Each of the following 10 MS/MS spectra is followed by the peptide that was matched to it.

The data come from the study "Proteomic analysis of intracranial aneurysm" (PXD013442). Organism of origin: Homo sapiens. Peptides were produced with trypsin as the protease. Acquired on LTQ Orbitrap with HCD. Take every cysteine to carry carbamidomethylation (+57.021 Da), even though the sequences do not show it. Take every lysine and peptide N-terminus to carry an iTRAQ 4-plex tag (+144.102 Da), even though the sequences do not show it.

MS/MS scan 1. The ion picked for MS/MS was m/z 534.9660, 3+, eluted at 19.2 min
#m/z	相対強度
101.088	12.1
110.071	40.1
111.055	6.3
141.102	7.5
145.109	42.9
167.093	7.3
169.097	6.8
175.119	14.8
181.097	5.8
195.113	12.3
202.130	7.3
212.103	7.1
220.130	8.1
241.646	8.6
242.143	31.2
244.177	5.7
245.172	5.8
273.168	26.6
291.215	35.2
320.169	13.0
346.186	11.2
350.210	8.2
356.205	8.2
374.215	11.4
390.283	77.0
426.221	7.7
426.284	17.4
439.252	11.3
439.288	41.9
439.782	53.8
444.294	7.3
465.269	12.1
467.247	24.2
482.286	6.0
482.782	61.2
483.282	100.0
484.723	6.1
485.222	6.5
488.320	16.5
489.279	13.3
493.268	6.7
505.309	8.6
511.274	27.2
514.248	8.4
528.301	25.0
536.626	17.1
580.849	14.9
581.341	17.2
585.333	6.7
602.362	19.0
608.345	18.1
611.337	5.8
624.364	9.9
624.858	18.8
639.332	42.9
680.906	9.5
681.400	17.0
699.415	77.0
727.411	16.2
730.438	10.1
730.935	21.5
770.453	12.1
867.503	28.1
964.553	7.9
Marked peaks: 175.119 (y1 +R) | 488.320 (y4 +SLI) | 602.362 (y5 +N) | 699.415 (y6 +P) | 350.210 (y6^2+) | 770.453 (y7 +A) | 867.503 (y8 +P) | 964.553 (y9 +P) | 482.782 (y9^2+) | 273.168 (b1 +Q) | 374.215 (b2 +T) | 511.274 (b3 +H) | 639.332 (b4 +Q) | 320.169 (b4^2+) | 585.333 (y5-NH3) | 681.400 (y6-H2O) | 356.205 (b2-H2O) | 493.268 (b3-H2O) | 245.172 (a1) | 483.282 (a3) | 611.337 (a4) | 141.102 (internal-PA-CO) | 169.097 (internal-PA) | 195.113 (internal-PP) | 212.103 (internal-PN) | 110.071 (imm. H) | 145.109 (tag ion)
Assignment: QTHQPPAPNSLIR (high)
Modifications: only the fixed ones
Stretches of unproven order: S10-I12

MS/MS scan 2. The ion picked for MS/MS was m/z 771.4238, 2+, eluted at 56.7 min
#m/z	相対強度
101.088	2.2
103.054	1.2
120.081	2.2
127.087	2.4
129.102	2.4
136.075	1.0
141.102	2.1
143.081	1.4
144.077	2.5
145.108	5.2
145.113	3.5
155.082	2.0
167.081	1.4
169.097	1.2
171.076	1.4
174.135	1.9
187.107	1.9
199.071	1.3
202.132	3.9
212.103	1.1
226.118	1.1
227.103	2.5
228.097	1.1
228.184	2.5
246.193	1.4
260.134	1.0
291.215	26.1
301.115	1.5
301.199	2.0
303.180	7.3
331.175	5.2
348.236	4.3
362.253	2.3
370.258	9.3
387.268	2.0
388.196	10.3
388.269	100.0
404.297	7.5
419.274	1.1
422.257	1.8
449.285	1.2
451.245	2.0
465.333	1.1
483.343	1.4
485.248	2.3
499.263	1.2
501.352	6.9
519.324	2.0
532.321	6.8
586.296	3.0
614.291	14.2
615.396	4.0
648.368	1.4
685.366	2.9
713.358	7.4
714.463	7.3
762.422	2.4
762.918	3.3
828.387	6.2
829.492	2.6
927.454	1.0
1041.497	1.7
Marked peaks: 291.215 (y1 +K) | 388.269 (y2 +P) | 501.352 (y3 +L) | 615.396 (y4 +N) | 714.463 (y5 +V) | 829.492 (y6 +D) | 202.132 (b1 +G) | 331.175 (b2 +E) | 388.196 (b3 +G) | 485.248 (b4 +P) | 614.291 (b5 +E) | 713.358 (b6 +V) | 828.387 (b7 +D) | 927.454 (b8 +V) | 1041.497 (b9 +N) | 370.258 (y2-H2O) | 483.343 (y3-H2O) | 174.135 (a1) | 303.180 (a2) | 586.296 (a5) | 685.366 (a6) | 762.422 (precursor-H2O^2+) | 762.918 (precursor-NH3^2+) | 127.087 (internal-GP-CO) | 155.082 (internal-GP) | 227.103 (internal-PE) | 145.108 (tag ion)
Assignment: GEGPEVDVNLPK (high)
Modifications: only the fixed ones
Stretches of unproven order: none

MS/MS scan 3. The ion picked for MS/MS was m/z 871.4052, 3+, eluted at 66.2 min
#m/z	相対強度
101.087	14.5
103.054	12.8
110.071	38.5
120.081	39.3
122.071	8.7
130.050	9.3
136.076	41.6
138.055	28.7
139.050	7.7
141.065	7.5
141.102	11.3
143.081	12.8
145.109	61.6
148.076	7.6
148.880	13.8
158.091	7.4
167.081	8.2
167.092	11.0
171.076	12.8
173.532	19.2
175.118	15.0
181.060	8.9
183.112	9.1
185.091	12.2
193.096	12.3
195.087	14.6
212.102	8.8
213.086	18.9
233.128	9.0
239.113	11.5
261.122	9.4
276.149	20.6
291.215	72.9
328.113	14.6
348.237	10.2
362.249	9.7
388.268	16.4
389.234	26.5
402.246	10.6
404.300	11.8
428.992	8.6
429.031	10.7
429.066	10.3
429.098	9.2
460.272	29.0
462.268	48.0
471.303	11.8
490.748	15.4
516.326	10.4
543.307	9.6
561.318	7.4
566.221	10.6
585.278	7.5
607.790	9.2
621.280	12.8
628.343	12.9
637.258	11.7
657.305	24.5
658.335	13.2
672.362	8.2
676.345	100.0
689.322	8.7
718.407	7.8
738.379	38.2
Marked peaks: 175.118 (y1 +R) | 462.268 (y4 +SLS) | 738.379 (y6 +FE) | 276.149 (b1 +M) | 389.234 (b2 +I) | 460.272 (b3 +A) | 561.318 (b4 +T) | 676.345 (b5 +D) | 621.280 (b10^2+) | 158.091 (y1-NH3) | 543.307 (b4-H2O) | 658.335 (b5-H2O) | 328.113 (internal-DPD) | 566.221 (internal-PDDTH) | 637.258 (internal-PDDTHA) | 110.071 (imm. H) | 120.081 (imm. F) | 136.076 (imm. Y) | 145.109 (tag ion)
Assignment: MIATDPDDTHAYNVADFESLSR (fairly high)
Modifications: only the fixed ones
Stretches of unproven order: P6-H10, A11-D16, F17-E18, S19-S21

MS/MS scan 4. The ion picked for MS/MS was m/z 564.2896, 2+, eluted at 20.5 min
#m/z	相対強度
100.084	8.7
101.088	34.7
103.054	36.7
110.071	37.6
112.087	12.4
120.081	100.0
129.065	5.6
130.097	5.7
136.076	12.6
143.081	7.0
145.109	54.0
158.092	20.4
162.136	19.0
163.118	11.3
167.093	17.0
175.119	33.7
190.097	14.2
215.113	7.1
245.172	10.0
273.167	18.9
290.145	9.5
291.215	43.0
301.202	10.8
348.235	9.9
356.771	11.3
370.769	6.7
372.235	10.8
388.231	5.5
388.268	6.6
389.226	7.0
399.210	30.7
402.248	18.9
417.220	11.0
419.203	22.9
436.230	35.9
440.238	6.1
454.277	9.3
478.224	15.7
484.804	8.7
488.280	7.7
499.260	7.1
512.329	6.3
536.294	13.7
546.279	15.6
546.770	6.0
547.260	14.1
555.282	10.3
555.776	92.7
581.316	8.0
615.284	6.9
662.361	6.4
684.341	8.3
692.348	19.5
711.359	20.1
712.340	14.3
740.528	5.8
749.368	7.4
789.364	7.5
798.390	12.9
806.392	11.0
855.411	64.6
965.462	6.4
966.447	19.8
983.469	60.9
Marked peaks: 175.119 (y1 +R) | 436.230 (y4 +GGF) | 711.359 (y6 +FQ) | 798.390 (y7 +S) | 855.411 (y8 +G) | 273.167 (b1 +Q) | 417.220 (b3 +GS) | 692.348 (b5 +FQ) | 749.368 (b6 +G) | 806.392 (b7 +G) | 158.092 (y1-NH3) | 419.203 (y4-NH3) | 399.210 (b3-H2O) | 546.279 (b4-H2O) | 547.260 (b4-NH3) | 789.364 (b7-NH3) | 245.172 (a1) | 389.226 (a3) | 555.282 (precursor-H2O^2+) | 555.776 (precursor-NH3^2+) | 112.087 (imm. R-NH3) | 120.081 (imm. F) | 145.109 (tag ion)
Assignment: QGSFQGGFR (high)
Modifications: only the fixed ones
Stretches of unproven order: F4-Q5

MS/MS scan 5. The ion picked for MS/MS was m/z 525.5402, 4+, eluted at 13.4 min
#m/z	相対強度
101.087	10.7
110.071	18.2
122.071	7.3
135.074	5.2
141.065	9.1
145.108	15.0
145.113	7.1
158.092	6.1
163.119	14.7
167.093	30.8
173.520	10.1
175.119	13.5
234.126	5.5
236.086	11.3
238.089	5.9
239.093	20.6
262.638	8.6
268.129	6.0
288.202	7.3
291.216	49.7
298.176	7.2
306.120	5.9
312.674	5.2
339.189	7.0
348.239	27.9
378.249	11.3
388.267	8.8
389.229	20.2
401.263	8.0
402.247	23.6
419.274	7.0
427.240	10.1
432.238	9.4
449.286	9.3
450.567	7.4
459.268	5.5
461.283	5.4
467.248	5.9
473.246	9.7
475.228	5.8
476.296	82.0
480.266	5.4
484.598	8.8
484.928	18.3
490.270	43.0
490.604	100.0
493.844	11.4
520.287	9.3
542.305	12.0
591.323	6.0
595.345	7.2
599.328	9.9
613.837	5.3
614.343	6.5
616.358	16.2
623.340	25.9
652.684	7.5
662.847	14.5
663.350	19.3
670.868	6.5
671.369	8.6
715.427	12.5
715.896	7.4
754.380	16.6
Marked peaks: 291.216 (y1 +K) | 348.239 (y2 +G) | 520.287 (y4 +GD) | 591.323 (y5 +A) | 599.328 (y12^2+) | 480.266 (b9^2+) | 670.868 (b13^2+) | 671.369 (b13^2+ 13C)
Assignment: KAEGGGGGGRPGAPAAGDGK (fairly high)
Modifications: only the fixed ones
Stretches of unproven order: K1-G8, R10-A13, P14-A15, G17-D18

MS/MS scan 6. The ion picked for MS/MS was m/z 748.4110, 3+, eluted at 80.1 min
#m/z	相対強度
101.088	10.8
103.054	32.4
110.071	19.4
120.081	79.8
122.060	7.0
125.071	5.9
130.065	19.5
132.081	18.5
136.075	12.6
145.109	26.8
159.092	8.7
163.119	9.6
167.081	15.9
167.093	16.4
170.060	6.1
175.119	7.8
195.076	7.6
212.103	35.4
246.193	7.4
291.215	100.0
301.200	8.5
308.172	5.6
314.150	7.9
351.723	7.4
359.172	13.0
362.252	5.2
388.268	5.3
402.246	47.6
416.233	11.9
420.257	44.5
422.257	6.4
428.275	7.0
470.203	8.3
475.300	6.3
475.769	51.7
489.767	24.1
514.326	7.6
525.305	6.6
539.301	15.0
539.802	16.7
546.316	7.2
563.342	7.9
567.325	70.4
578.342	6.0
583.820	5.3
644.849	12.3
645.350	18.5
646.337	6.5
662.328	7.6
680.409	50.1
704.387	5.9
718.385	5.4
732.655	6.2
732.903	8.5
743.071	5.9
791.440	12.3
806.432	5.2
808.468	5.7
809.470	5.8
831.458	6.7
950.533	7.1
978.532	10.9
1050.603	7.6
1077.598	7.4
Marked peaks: 291.215 (y1 +K) | 420.257 (y2 +E) | 567.325 (y3 +F) | 680.409 (y4 +L) | 808.468 (y5 +Q) | 583.820 (y8^2+ +PNF) | 308.172 (b1 +Y) | 563.342 (b3 +VR) | 831.458 (b7) | 416.233 (b7^2+) | 978.532 (b8 +F) | 489.767 (b8^2+) | 1077.598 (b9 +V) | 539.301 (b9^2+) | 644.849 (b11^2+ +PN) | 718.385 (b12^2+ +F) | 402.246 (y2-H2O) | 791.440 (y5-NH3) | 546.316 (b3-NH3) | 950.533 (a8) | 212.103 (internal-PN) | 359.172 (internal-PNF) | 120.081 (imm. F) | 136.075 (imm. Y) | 145.109 (tag ion) | 539.802 (b9^2+ 13C) | 645.350 (b11^2+ 13C) | 809.470 (y5 13C)
Assignment: YVRPGGGFVPNFQLFEK (high)
Modifications: only the fixed ones
Stretches of unproven order: V2-R3, P4-G7, P10-N11

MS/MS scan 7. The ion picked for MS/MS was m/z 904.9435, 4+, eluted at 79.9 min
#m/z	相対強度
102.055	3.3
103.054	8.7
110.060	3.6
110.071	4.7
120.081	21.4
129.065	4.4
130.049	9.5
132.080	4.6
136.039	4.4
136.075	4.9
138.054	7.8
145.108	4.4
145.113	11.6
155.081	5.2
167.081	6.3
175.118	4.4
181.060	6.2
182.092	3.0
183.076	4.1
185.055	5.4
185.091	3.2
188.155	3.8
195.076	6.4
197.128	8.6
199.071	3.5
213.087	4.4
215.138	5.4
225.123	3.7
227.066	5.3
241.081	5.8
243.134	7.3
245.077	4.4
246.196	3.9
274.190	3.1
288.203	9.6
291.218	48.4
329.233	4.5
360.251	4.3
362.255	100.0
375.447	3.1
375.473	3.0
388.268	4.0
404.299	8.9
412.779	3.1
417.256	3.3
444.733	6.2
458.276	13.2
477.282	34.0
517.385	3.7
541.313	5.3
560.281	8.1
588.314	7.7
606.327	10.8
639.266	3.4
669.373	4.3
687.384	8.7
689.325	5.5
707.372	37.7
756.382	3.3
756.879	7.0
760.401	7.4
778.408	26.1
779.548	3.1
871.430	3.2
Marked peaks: 291.218 (y1 +K) | 362.255 (y2 +A) | 477.282 (y3 +D) | 606.327 (y4 +E) | 707.372 (y5 +T) | 778.408 (y6 +A) | 329.233 (b2 +AL) | 458.276 (b3 +E) | 687.384 (b5 +TQ) | 756.382 (b10^2+) | 274.190 (y1-NH3) | 588.314 (y4-H2O) | 760.401 (y6-H2O) | 444.733 (y7-H2O^2+) | 541.313 (b4-H2O) | 669.373 (b5-H2O) | 188.155 (a1) | 225.123 (internal-LE-H2O) | 227.066 (internal-ED-H2O) | 243.134 (internal-LE) | 245.077 (internal-ED) | 102.055 (imm. E)
Assignment: ALETQM[Oxidation]EEM[Oxidation]KTQLEELEDELQATEDAK (fairly high)
Modifications: oxidation on M6 and oxidation on M9
Stretches of unproven order: A1-L2, T4-Q5, M6-K10, T11-Q21

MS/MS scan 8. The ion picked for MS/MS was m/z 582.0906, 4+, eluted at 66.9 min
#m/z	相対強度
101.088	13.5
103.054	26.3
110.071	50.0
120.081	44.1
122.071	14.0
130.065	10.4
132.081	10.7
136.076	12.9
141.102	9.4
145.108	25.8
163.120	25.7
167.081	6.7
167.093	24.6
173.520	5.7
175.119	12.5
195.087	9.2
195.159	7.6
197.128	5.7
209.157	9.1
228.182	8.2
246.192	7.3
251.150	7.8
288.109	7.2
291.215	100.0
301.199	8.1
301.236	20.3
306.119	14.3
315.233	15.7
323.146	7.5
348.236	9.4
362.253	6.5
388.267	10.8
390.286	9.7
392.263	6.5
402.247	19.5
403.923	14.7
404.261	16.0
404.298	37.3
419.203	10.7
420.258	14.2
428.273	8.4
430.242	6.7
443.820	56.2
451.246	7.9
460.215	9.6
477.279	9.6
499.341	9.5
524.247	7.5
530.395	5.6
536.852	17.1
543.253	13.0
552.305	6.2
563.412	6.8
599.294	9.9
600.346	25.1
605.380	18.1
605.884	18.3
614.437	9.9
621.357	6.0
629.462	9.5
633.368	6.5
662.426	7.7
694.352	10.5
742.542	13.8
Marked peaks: 291.215 (y1 +K) | 563.412 (y2 +K) | 443.820 (y5^2+ +PII) | 536.852 (y7^2+ +GE) | 605.380 (y8^2+ +H) | 403.923 (y8^3+) | 460.215 (b3 +EGE) | 499.341 (y6-H2O^2+) | 543.253 (b4-H2O) | 110.071 (imm. H) | 145.108 (tag ion) | 404.261 (y8^3+ 13C) | 605.884 (y8^2+ 13C)
Assignment: EGETITEVIHGEPIIKK (fairly high)
Modifications: only the fixed ones
Stretches of unproven order: E1-E3, T4-I9, G11-E12, P13-I15

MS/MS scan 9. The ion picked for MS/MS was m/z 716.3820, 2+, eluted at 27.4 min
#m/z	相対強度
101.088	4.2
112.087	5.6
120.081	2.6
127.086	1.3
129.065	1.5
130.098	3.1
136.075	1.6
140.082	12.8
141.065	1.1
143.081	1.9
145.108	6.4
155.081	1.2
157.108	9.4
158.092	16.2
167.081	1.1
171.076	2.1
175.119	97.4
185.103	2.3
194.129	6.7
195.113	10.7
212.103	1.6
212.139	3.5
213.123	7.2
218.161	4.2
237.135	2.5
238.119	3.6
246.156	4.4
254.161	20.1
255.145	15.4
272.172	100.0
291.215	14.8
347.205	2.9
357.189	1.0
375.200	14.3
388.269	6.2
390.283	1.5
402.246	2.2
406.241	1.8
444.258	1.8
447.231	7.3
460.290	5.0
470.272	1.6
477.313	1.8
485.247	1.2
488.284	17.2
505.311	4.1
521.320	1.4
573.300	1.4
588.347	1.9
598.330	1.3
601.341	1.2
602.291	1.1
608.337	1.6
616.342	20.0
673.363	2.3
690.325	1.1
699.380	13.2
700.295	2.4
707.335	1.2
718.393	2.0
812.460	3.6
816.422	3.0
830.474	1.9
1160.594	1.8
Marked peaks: 175.119 (y1 +R) | 272.172 (y2 +P) | 602.291 (y5 +TND) | 816.422 (y7 +TI) | 246.156 (b1 +T) | 375.200 (b2 +E) | 488.284 (b3 +L) | 616.342 (b4 +Q) | 830.474 (b6 +TI) | 1160.594 (b9 +TND) | 157.108 (y1-H2O) | 158.092 (y1-NH3) | 254.161 (y2-H2O) | 255.145 (y2-NH3) | 357.189 (b2-H2O) | 470.272 (b3-H2O) | 598.330 (b4-H2O) | 699.380 (b5-H2O) | 812.460 (b6-H2O) | 218.161 (a1) | 347.205 (a2) | 460.290 (a3) | 588.347 (a4) | 112.087 (imm. R-NH3) | 145.108 (tag ion)
Assignment: TELQTITNDPR (high)
Modifications: only the fixed ones
Stretches of unproven order: T5-I6, T7-D9

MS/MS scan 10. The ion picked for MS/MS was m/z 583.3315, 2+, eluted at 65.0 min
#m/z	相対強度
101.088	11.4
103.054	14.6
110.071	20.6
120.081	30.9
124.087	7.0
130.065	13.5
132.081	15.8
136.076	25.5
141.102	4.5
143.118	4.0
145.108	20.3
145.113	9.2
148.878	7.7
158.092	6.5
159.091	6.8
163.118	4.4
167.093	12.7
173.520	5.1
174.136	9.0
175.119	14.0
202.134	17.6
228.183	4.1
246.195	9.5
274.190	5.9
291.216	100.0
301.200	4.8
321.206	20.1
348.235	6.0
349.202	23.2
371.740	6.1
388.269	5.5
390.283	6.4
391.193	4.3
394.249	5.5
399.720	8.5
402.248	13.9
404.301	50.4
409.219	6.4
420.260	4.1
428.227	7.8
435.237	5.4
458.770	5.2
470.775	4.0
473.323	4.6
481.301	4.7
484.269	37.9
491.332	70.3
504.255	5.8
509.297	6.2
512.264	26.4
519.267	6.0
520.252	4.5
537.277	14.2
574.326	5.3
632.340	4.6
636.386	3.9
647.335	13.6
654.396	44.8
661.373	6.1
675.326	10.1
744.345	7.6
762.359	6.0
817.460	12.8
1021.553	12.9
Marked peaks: 291.216 (y1 +K) | 404.301 (y2 +L) | 491.332 (y3 +S) | 654.396 (y4 +Y) | 817.460 (y5 +Y) | 202.134 (b1 +G) | 349.202 (b2 +F) | 512.264 (b3 +Y) | 675.326 (b4 +Y) | 762.359 (b5 +S) | 274.190 (y1-NH3) | 473.323 (y3-H2O) | 636.386 (y4-H2O) | 744.345 (b5-H2O) | 174.136 (a1) | 321.206 (a2) | 484.269 (a3) | 647.335 (a4) | 574.326 (precursor-H2O^2+) | 120.081 (imm. F) | 136.076 (imm. Y)
Assignment: GFYYSLK (high)
Modifications: only the fixed ones
Stretches of unproven order: none